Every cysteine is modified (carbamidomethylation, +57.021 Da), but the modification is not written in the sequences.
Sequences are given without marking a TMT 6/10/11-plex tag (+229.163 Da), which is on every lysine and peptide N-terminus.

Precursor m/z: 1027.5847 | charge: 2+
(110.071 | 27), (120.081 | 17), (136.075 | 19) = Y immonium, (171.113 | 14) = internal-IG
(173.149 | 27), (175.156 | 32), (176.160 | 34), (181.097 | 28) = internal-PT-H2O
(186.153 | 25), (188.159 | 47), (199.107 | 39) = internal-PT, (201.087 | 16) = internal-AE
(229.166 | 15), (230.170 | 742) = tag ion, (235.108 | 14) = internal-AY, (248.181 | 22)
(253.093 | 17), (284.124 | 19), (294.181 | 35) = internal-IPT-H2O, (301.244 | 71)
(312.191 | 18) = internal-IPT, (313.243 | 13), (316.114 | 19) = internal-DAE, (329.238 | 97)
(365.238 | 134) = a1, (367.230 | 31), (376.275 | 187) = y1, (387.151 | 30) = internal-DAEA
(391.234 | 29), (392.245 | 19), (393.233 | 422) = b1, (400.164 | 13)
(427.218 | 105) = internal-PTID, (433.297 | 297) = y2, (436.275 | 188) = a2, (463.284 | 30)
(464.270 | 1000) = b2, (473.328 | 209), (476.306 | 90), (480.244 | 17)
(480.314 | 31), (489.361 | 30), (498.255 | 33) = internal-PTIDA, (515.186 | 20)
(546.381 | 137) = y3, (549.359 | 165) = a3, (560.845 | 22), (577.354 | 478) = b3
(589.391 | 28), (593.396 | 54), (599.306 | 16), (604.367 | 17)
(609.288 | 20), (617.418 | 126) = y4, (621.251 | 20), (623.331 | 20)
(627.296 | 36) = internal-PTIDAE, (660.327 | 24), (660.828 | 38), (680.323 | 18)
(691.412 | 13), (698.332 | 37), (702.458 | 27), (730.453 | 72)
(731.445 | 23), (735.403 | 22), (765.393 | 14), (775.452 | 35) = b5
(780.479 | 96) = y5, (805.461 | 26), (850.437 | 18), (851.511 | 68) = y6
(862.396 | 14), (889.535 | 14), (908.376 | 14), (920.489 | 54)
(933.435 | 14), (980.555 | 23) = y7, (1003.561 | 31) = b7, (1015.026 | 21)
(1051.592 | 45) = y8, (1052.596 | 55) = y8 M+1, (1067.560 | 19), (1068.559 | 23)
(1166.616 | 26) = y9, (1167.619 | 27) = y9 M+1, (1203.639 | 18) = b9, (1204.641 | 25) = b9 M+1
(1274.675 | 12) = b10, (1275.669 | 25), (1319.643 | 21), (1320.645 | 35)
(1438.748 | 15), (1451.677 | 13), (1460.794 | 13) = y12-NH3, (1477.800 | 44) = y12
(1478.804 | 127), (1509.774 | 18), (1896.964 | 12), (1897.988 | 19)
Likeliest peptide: YAIPTIDAEAYAIGK
Estimated probability: 99%
Also possible: none
Modified residues: only the fixed ones
Precursor error: +2.3 ppm
Intensity explained: 71%
Order not fixed by the main ion series: P4-T5

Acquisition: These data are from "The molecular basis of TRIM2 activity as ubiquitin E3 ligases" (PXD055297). Species in the dataset: Homo sapiens and Mus musculus. Sample conditions: method: TMT isobaric labelling, high pH reversed-phase fractionation, nanoLC-MS/MS DDA; fraction: fraction 3. Digest: trypsin. Ion dissociation was performed by HCD.